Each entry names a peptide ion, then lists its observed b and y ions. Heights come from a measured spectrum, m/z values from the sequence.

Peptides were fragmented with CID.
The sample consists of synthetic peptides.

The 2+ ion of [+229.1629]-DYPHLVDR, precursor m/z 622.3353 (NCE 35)
```
175.119 [6%] (y1)
290.146 [5%] (y2)
320.182 [2%] (y5^2)
345.197 [70%] (b1)
371.690 [59%] (b4^2)
389.214 [6%] (y3)
428.232 [39%] (b5^2)
450.240 [2%] (y7^2)
477.766 [18%] (b6^2)
502.298 [11%] (y4)
508.260 [50%] (b2)
535.279 [29%] (b7^2)
605.313 [20%] (b3)
639.357 [7%] (y5)
736.410 [70%] (y6)
742.372 [20%] (b4)
855.456 [21%] (b5)
899.473 [68%] (y7)
954.525 [12%] (b6)
1069.552 [100%] (b7)
```

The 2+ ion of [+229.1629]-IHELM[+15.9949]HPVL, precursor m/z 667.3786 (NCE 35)
```
328.223 [37%] (y3)
343.254 [7%] (b1)
435.241 [10%] (b5^2)
465.282 [7%] (y4)
480.313 [7%] (b2)
503.771 [63%] (b6^2)
552.297 [27%] (b7^2)
601.831 [100%] (b8^2)
609.356 [23%] (b3)
612.317 [7%] (y5)
722.440 [17%] (b4)
725.401 [10%] (y6)
869.475 [40%] (b5)
991.503 [10%] (y8)
1006.534 [83%] (b6)
```

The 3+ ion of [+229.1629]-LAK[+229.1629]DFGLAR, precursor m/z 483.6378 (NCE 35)
```
175.119 [8%] (y1)
343.254 [4%] (b1)
386.278 [4%] (b3^2)
414.291 [2%] (b2)
416.262 [2%] (y4)
443.792 [100%] (b4^2)
517.326 [4%] (b5^2)
518.311 [4%] (y7^2)
545.837 [19%] (b6^2)
553.830 [13%] (y8^2)
563.330 [49%] (y5)
602.379 [34%] (b7^2)
637.897 [48%] (b8^2)
678.357 [2%] (y6)
```

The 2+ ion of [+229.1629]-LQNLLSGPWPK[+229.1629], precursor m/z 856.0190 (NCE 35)
```
343.254 [8%] (b1)
376.276 [7%] (y1)
471.313 [10%] (b2)
473.328 [100%] (y2)
585.356 [18%] (b3)
659.408 [4%] (y3)
698.440 [34%] (b4)
756.461 [26%] (y4)
811.524 [52%] (b5)
813.482 [38%] (y5)
898.556 [37%] (b6)
900.514 [46%] (y6)
955.577 [27%] (b7)
1013.598 [25%] (y7)
1052.630 [4%] (b8)
1126.682 [8%] (y8)
1238.709 [64%] (b9)
1240.725 [14%] (y9)
1335.762 [1%] (b10)
1368.784 [10%] (y10)
```

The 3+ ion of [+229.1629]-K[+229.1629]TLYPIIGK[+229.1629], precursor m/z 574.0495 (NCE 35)
```
294.218 [2%] (b1^2)
344.742 [12%] (b2^2)
378.763 [4%] (y5^2)
401.284 [52%] (b3^2)
433.297 [30%] (y2)
460.294 [2%] (y6^2)
482.815 [100%] (b4^2)
531.342 [8%] (b5^2)
546.381 [37%] (y3)
587.428 [28%] (b1)
644.426 [12%] (b7^2)
659.465 [8%] (y4)
672.936 [3%] (b8^2)
688.476 [2%] (b2)
756.518 [48%] (y5)
801.560 [6%] (b3)
919.581 [9%] (y6)
964.623 [14%] (b4)
1174.760 [1%] (b6)
```

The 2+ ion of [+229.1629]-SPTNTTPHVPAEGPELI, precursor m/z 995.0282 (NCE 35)
```
317.202 [2%] (b1)
471.281 [3%] (y4)
515.303 [1%] (b3)
528.303 [3%] (y5)
533.280 [8%] (b8^2)
582.814 [13%] (b9^2)
629.346 [2%] (b4)
631.341 [2%] (b10^2)
657.345 [4%] (y6)
666.859 [2%] (b11^2)
730.393 [6%] (b5)
731.380 [14%] (b12^2)
759.891 [6%] (b13^2)
808.418 [2%] (b14^2)
825.435 [94%] (y8)
831.441 [29%] (b6)
836.931 [1%] (y16^2)
872.939 [28%] (b15^2)
924.504 [9%] (y9)
928.494 [2%] (b7)
929.481 [49%] (b16^2)
1061.563 [1%] (y10)
1065.553 [30%] (b8)
1158.615 [16%] (y11)
1164.621 [100%] (b9)
1259.663 [1%] (y12)
1332.711 [7%] (b11)
1360.711 [1%] (y13)
1461.754 [9%] (b12)
1518.775 [3%] (b13)
1672.854 [4%] (y16)
```

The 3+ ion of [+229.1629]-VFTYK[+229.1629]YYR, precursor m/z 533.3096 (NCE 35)
```
175.119 [13%] (y1)
329.239 [12%] (b1)
338.182 [3%] (y2)
429.755 [2%] (y4^2)
476.307 [7%] (b2)
501.246 [5%] (y3)
511.287 [8%] (y5^2)
549.342 [53%] (b5^2)
561.811 [8%] (y6^2)
577.355 [8%] (b3)
630.873 [52%] (b6^2)
635.345 [53%] (y7^2)
712.405 [100%] (b7^2)
740.418 [2%] (b4)
1269.683 [2%] (y7)
```

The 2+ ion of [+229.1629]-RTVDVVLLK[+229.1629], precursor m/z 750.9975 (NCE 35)
```
376.276 [17%] (y1)
386.271 [4%] (b1)
487.319 [1%] (b2)
489.360 [12%] (y2)
506.821 [3%] (b7^2)
558.365 [1%] (y8^2)
563.363 [1%] (b8^2)
586.387 [2%] (b3)
602.444 [12%] (y3)
701.512 [100%] (y4)
800.581 [91%] (y5)
899.551 [7%] (b6)
915.608 [4%] (y6)
1012.635 [7%] (b7)
1014.676 [3%] (y7)
1115.724 [10%] (y8)
1125.719 [12%] (b8)
```

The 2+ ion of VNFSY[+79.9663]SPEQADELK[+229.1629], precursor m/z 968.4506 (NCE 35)
```
361.187 [3%] (b3)
376.276 [17%] (y1)
448.219 [4%] (b4)
489.360 [6%] (y2)
579.814 [1%] (y8^2)
618.402 [4%] (y3)
623.330 [1%] (y9^2)
691.249 [3%] (b5)
733.429 [8%] (y4)
744.845 [3%] (y10^2)
778.281 [5%] (b6)
788.361 [6%] (y11^2)
804.466 [9%] (y5)
861.895 [19%] (y12^2)
875.333 [5%] (b7)
918.916 [100%] (y13^2)
932.525 [16%] (y6)
1004.376 [3%] (b8)
1061.568 [3%] (y7)
1132.435 [2%] (b9)
1158.620 [25%] (y8)
1203.472 [4%] (b10)
1245.652 [22%] (y9)
1318.499 [3%] (b11)
1447.541 [2%] (b12)
1488.682 [2%] (y10)
1560.625 [6%] (b13)
1575.714 [3%] (y11)
```

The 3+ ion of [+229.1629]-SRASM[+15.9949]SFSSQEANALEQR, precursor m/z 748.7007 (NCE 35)
```
303.178 [24%] (y2)
432.220 [6%] (y3)
545.304 [12%] (y4)
550.274 [6%] (b8^2)
616.341 [12%] (y5)
657.819 [12%] (b10^2)
690.331 [18%] (y12^2)
722.340 [100%] (b11^2)
730.384 [18%] (y6)
733.847 [6%] (y13^2)
757.859 [6%] (b12^2)
801.421 [29%] (y7)
814.880 [6%] (b13^2)
850.881 [18%] (y15^2)
906.941 [12%] (b15^2)
930.464 [18%] (y8)
971.462 [41%] (b16^2)
1012.508 [6%] (b7)
1035.492 [12%] (b17^2)
```

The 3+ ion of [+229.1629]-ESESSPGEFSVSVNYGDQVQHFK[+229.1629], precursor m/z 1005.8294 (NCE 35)
```
359.213 [5%] (b1)
376.276 [41%] (y1)
394.734 [3%] (y4^2)
446.245 [5%] (b2)
508.298 [16%] (y6^2)
523.344 [70%] (y2)
565.811 [8%] (y7^2)
575.287 [22%] (b3)
594.322 [17%] (y8^2)
660.403 [83%] (y3)
662.319 [25%] (b4)
732.875 [52%] (y10^2)
749.352 [100%] (b5)
782.409 [6%] (y11^2)
788.462 [44%] (y4)
825.925 [59%] (y12^2)
846.404 [12%] (b6)
875.460 [12%] (y13^2)
887.530 [47%] (y5)
903.426 [19%] (b7)
992.510 [6%] (y15^2)
1015.589 [23%] (y6)
1032.468 [80%] (b8)
1057.031 [5%] (y16^2)
1085.542 [8%] (y17^2)
1130.616 [11%] (y7)
1134.068 [50%] (y18^2)
1179.537 [48%] (b9)
1187.637 [67%] (y8)
1221.100 [14%] (y20^2)
1247.072 [38%] (b21^2)
1266.569 [30%] (b10)
1285.622 [8%] (y21^2)
1320.606 [30%] (b22^2)
1329.138 [17%] (y22^2)
1350.700 [44%] (y9)
1365.637 [47%] (b11)
1452.669 [19%] (b12)
1464.743 [72%] (y10)
1551.738 [23%] (b13)
1563.812 [27%] (y11)
1650.844 [28%] (y12)
1665.781 [17%] (b14)
1749.912 [6%] (y13)
1828.844 [9%] (b15)
1836.944 [3%] (y14)
1885.865 [8%] (b16)
1984.013 [5%] (y15)
```

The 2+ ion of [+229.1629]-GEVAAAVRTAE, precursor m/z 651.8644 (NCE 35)
```
219.098 [3%] (y2)
287.192 [10%] (b1)
320.145 [3%] (y3)
323.680 [1%] (y6^2)
416.234 [62%] (b2)
476.246 [10%] (y4)
492.295 [80%] (b8^2)
515.303 [35%] (b3)
542.819 [30%] (b9^2)
575.315 [11%] (y5)
578.338 [75%] (b10^2)
586.340 [56%] (b4)
646.352 [4%] (y6)
657.377 [38%] (b5)
717.389 [25%] (y7)
728.414 [100%] (b6)
788.426 [52%] (y8)
827.482 [49%] (b7)
887.495 [62%] (y9)
1016.537 [13%] (y10)
```